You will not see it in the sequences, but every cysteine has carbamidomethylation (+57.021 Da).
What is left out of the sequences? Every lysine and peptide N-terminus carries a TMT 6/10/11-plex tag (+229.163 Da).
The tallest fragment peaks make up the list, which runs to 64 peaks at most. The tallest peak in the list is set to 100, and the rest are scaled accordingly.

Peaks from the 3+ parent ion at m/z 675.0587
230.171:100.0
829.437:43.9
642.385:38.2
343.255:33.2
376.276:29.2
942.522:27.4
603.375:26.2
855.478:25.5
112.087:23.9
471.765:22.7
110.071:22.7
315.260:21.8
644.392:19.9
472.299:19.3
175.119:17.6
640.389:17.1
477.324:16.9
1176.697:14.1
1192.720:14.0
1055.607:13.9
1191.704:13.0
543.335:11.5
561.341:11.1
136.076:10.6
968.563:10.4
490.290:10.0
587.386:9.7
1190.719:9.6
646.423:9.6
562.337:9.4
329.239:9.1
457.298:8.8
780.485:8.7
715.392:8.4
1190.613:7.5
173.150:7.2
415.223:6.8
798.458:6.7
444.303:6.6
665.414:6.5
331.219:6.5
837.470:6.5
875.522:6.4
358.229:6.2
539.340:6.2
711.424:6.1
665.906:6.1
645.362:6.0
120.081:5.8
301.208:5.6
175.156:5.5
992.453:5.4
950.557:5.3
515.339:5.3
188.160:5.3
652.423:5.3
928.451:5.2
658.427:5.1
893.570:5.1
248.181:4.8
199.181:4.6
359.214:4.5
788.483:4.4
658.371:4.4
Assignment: VQSNGNLLIGSAYTK (very high)
Modified residues: only the fixed ones
Formula: C84[13C]8H153N21[15N]2O27
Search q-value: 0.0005
Protein's organism: Synechococcus elongatus
Residues whose order the peaks leave open: S3-N4
Peak labels: 136.076: immonium Y | 230.171: tag ion | 329.239: b1 | 376.276: y1 | 457.298: b2 | 477.324: y2 | 640.389: y3 | 658.371: b4 | 711.424: y4 | 715.392: b5 | 798.458: y5 | 829.437: b6 | 837.470: y6-H2O | 855.478: y6 | 942.522: b7 | 950.557: y7-H2O | 968.563: y7 | 1055.607: b8

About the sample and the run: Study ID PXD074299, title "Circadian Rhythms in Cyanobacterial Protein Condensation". Source species: Synechococcus elongatus PCC 7942 = FACHB-805. Pellet and supernatant proteins chloroform-methanol extracted, trypsin digested, TMT labelled and fractionated; nano C18 Reprosil column, 180 min ACN gradient, Orbitrap Fusion Lumos DDA top20 HCD. Sample conditions: strain: PCC 7942; time: dusk; extract: insoluble pellet fraction. Proteins were cut into peptides with trypsin. Run on Orbitrap Fusion Lumos, fragmented with HCD.